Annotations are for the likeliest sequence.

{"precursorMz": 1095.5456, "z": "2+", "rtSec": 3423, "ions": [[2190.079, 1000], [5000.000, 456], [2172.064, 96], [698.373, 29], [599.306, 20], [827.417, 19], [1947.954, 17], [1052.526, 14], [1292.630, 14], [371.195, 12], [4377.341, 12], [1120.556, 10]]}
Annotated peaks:
mz,ion
371.20,b3
599.31,b5
698.37,b6
827.42,b7
1052.53,b10-H2O
1120.56,y10
1292.63,y12
1947.95,y18
2190.08,parent
Sequences that fit:
  ELQLDVEATALSQEKDDASK (prob. 0.90)
Modified residues: none | Elemental formula: C91H152N24O38 | Theoretical neutral mass: 2189.0699 Da | Share of listed intensity explained: 67% | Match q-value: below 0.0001 | Neutral mass: 2189.077 Da

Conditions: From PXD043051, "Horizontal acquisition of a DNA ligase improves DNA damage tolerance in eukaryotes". The sample derives from Adineta vaga. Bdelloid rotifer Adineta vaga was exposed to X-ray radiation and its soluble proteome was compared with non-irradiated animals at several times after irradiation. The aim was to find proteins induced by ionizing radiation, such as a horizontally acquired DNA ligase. The sample: material: whole animal soluble protein extract. Proteolysis was carried out with trypsin. Run on timsTOF Pro.